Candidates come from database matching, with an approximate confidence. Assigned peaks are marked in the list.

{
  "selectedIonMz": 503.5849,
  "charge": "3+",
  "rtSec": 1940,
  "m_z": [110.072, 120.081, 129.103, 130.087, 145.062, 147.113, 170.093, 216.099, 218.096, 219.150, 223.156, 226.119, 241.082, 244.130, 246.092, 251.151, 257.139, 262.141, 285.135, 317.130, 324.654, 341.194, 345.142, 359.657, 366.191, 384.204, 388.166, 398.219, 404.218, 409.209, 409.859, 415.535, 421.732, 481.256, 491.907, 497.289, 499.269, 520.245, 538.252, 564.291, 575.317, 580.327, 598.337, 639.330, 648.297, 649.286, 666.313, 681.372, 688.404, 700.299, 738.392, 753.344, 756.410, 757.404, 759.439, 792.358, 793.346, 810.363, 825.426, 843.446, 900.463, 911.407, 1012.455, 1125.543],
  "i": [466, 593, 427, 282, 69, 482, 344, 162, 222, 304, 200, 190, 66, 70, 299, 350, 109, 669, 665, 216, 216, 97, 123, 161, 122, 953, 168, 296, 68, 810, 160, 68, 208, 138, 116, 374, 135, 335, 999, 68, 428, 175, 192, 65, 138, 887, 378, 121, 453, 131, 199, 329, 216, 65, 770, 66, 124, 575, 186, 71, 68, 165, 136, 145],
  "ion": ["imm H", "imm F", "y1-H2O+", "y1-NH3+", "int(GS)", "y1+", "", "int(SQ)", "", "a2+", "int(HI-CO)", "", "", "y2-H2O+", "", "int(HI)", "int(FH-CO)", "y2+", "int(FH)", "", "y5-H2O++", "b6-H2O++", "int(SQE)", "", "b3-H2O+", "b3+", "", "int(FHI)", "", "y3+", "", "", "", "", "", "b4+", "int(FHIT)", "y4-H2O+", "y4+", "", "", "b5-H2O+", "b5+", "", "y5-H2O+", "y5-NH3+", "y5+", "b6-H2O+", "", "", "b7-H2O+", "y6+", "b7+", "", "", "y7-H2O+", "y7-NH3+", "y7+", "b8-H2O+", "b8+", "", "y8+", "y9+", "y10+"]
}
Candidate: VFHITTGSQEFDK
Assignment confidence: 99%
Monoisotopic mass: 1507.7307 Da
Error: +1.4 ppm
Protein: Meiotic recombination protein DMC1/LIM15 homolog (DMC1, Q14565)
Position in protein: 98-110
Organism: Homo sapiens
Neutral mass: 1507.733 Da

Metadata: Organism(s): Homo sapiens. Fragmented by HCD.